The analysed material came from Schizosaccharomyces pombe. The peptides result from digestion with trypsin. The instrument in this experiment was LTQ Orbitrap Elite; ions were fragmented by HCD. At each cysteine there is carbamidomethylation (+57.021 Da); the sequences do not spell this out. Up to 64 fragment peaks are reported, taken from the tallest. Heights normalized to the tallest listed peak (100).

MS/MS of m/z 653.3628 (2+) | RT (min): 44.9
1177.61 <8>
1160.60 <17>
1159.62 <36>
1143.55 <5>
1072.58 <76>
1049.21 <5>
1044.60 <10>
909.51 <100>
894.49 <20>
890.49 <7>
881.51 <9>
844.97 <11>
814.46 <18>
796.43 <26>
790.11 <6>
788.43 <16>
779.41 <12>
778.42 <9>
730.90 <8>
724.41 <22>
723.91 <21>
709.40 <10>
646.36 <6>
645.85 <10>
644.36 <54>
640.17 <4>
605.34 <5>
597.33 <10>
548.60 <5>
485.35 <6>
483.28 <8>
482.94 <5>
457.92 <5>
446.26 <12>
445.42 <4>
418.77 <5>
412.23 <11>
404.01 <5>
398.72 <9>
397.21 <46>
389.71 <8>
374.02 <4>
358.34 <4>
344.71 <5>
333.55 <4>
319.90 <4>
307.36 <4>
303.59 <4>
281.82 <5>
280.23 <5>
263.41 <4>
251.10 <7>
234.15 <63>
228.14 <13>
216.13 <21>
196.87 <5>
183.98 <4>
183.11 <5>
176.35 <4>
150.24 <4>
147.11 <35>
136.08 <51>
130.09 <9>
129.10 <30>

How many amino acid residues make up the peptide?
A total of 12 residues.

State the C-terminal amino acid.
K, lysine.

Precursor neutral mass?
Subtract 1.00728 from the m/z and multiply the result by 2: 1304.711 Da.

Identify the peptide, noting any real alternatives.
[+42.0106]-AAARPTVSIYSK
ID confidence: near certain, 99%

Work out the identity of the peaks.
909.51 is b9, 1072.58 is b10, 234.15 is y2, 644.36 is p-H2O 2+, 136.08 is Imm-Y, 397.21 is y3, 1159.62 is b11, 147.11 is y1, 129.10 is y1-H2O, 796.43 is b8, 216.13 is y2-H2O, 894.49 is y8, 228.14 is a3, 446.26 is b9-H2O 2+, 412.23 is b4, 709.40 is b7, 597.33 is y5, 778.42 is b8-H2O, 130.09 is y1-NH3, 398.72 is b8 2+, 389.71 is b8-H2O 2+, 251.10 is internal-YS

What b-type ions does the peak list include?
b4, b7, b8, b9, b10 and b11.

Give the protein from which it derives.
Large ribosomal subunit protein uL4A (rpl402, P35679), residues 2 to 13.

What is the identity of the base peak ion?
Identity of m/z 909.51: b9 - the first 9 residues (AAARPTVSI), charge 1+.

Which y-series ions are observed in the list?
y1, y2, y3, y5 and y8.